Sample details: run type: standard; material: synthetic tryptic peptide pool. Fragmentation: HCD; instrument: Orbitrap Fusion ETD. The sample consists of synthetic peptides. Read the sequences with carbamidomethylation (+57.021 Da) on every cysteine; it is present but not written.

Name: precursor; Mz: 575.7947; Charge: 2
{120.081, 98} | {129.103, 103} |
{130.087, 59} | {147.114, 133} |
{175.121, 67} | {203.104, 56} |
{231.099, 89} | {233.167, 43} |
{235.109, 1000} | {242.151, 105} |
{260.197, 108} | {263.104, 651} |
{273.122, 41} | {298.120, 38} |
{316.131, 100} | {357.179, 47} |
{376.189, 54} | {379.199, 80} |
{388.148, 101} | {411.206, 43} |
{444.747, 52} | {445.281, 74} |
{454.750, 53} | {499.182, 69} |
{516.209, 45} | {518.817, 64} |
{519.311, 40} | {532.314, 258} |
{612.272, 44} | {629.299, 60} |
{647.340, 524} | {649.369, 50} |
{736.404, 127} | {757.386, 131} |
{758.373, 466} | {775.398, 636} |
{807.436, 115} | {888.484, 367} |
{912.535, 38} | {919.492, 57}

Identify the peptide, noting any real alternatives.
DFIQDSGQIK (almost certain, 99%)

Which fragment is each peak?
120.081: immonium F
129.103: y1-18
130.087: y1-17
147.114: y1
235.109: a2
242.151: int(IQ)
260.197: y2
263.104: b2
273.122: int(SGQ)
357.179: int(IQD)
376.189: b3
379.199: y7-18^2
388.148: int(QDSG)
444.747: y8^2
445.281: y4
532.314: y5
647.340: y6
757.386: y7-18
758.373: y7-17
775.398: y7
888.484: y8

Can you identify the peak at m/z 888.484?
The peak at m/z 888.484 belongs to y8, i.e. the last 8 residues (IQDSGQIK), charge 1+.

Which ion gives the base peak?
The signal at m/z 235.109 corresponds to a2, namely the first 2 residues (DF), charge 1+, minus CO.